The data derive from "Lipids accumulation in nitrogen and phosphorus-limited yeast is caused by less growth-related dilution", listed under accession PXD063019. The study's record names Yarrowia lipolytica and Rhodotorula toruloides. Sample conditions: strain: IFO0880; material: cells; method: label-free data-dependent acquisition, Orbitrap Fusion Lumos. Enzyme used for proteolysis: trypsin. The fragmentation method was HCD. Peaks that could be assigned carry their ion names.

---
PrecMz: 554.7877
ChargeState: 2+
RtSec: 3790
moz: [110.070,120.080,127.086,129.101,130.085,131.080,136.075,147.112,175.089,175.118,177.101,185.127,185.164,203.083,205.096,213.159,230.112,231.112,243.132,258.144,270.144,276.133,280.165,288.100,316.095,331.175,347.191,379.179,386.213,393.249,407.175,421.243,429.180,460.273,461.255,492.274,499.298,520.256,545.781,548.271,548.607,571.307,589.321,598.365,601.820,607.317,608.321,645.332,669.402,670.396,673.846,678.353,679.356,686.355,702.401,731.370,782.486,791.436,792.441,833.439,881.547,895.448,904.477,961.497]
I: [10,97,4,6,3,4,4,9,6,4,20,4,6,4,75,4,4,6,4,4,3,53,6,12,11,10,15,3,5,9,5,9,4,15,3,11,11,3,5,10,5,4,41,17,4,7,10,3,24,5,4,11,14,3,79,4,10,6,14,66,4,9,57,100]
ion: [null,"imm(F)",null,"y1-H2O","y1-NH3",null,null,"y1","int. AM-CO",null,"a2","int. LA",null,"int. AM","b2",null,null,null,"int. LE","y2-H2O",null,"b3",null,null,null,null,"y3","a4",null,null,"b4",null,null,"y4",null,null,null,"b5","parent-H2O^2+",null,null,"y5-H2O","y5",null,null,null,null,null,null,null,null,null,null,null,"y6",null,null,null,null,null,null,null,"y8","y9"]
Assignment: FGAMLELAEK
Conf.: 99%
PTMs: none
Elemental formula: C50H81N11O15S
Theoretical neutral mass: 1107.5634 Da
Precursor error: -2.3 ppm
Share of listed intensity explained: 62%
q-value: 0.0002
Observed mass: 1107.561 Da
Residues whose order the peaks leave open: A8-E9